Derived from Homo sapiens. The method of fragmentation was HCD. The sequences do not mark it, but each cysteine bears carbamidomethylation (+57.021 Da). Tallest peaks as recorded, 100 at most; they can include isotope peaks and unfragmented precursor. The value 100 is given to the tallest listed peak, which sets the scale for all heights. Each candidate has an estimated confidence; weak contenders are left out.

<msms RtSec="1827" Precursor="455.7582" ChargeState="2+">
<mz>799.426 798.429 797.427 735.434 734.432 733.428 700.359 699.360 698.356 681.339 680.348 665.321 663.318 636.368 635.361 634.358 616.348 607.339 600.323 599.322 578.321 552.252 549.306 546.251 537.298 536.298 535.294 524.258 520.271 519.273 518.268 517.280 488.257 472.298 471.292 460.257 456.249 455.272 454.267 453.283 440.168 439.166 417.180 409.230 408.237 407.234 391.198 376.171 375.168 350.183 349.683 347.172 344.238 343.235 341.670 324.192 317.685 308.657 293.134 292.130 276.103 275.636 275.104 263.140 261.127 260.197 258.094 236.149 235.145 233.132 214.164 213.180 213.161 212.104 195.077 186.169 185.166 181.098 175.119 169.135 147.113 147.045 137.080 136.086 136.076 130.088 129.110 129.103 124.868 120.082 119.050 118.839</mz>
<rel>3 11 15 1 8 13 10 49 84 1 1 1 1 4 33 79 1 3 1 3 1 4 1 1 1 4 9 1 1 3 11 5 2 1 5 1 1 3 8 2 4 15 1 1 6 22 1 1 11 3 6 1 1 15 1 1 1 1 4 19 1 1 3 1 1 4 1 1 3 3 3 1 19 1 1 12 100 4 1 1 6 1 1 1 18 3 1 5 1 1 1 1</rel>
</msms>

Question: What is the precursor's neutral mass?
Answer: Computed: 909.502 Da. Method: (m/z − 1.00728) × 2.

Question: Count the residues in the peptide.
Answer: Residues: 7.

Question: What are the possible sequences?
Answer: LVYQM(+15.99)LK, probability 99%

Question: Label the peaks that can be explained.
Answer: y1 at 147.113; y2 at 260.197; y3 at 407.234; y4 at 535.294; y5 at 698.356; y5^2 at 349.683; y6 at 797.427; b2 at 213.161; y1-H2O at 129.103; y1-NH3 at 130.088; y3-CH4SO at 343.235; y4-CH4SO at 471.292; y4-H2O at 517.280; y4-NH3 at 518.268; y5-CH4SO at 634.358; y5-CH4SO^2 at 317.685; y6-CH4SO at 733.428; a2 at 185.166; int M(+15.99)L-CO at 233.132; int VY-CO at 235.145; int M(+15.99)L at 261.127; int VY at 263.140; int QM(+15.99) at 276.103; int YQ at 292.130; int VYQ at 391.198; int YQM(+15.99) at 439.166; int YQM(+15.99)L at 552.252; imm Y at 136.076; imm Y 13C at 137.080; a2 13C at 186.169; b2 13C at 214.164; int VY-CO 13C at 236.149; int YQ 13C at 293.134; y3-CH4SO 13C at 344.238; y5^2 13C at 350.183; y3 13C at 408.237; int YQM(+15.99) 13C at 440.168; y4-CH4SO 13C at 472.298; y4-NH3 13C at 519.273; y4-NH3 13C2 at 520.271; y4 13C at 536.298; y4 13C2 at 537.298; y5-CH4SO 13C at 635.361; y5-CH4SO 13C2 at 636.368; y5 13C at 699.360; y5 13C2 at 700.359; y6-CH4SO 13C at 734.432; y6-CH4SO 13C2 at 735.434; y6 13C at 798.429; y6 13C2 at 799.426

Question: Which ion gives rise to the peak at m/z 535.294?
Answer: m/z 535.294 is assigned as y4, that is, the last 4 residues (QMLK), charge 1+.

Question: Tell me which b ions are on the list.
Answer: b2.

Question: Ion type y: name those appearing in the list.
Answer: y1, y2, y3, y4, y5 and y6.

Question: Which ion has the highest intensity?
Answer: The annotation at m/z 185.166 is a2, which stands for the first 2 residues (LV), charge 1+, minus CO.